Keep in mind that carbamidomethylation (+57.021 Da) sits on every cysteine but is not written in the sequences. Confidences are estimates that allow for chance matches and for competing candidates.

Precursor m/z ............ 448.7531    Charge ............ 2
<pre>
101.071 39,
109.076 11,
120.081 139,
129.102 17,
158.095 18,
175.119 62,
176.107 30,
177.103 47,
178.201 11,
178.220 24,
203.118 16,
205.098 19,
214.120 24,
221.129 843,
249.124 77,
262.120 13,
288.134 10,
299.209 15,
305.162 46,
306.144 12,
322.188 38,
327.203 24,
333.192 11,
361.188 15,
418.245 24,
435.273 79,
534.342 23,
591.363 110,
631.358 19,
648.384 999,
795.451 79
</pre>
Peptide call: TFGGVIFR
Est. probability: 99%
Elemental formula: C43H65N11O10 | Calculated monoisotopic mass: 895.4916 Da | Mass error: +0.1 ppm | Bonds covered: 7 of 7 | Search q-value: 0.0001 | Order not shown by the fragments: none
What each peak is: immonium F at 120.081, y1-NH3 at 158.095, y1 at 175.119, FG-CO internal at 177.103, FG internal at 205.098, GGV internal at 214.120, a2 at 221.129, b2 at 249.124, FGG internal at 262.120, b3-H2O at 288.134, y2-NH3 at 305.162, b3 at 306.144, y2 at 322.188, GGVI internal at 327.203, FGGV internal at 361.188, y3-NH3 at 418.245, y3 at 435.273, y4 at 534.342, y5 at 591.363, y6-NH3 at 631.358, y6 at 648.384, y7 at 795.451

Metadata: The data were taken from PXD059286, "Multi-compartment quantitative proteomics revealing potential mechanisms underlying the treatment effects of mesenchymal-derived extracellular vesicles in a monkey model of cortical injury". The biological material was derived from Macaca mulatta. Sample details: material: depleted plasma; health: cortical injury of primary motor cortex; time: 14 days after injury (before second infusion). Proteins were proteolysed with trypsin. Peptides were fragmented with HCD and the spectra were recorded on Orbitrap Fusion Lumos.